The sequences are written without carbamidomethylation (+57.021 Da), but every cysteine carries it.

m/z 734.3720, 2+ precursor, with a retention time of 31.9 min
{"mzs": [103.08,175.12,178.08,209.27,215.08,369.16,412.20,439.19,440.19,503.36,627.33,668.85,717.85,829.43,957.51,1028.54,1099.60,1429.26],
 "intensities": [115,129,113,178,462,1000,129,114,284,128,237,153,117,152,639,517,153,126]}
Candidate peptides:
1) [Delta:H(2)C(2)]-MGPGAASGGERPNLK, 35%
Labelled peaks:
m/z 957.51: y9
m/z 1028.54: y10
m/z 627.33: y13^2
m/z 215.08: b2
m/z 369.16: b4
m/z 440.19: b5
m/z 412.20: a5

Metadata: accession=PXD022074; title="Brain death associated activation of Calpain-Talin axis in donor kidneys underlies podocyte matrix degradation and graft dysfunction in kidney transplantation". Taxon: Homo sapiens. The sample: run type: fraction series; material: kidney cortex biopsy, pooled; fraction: gel slice 20. Proteins were subjected to digestion with trypsin. The peptides were measured on Q Exactive HF.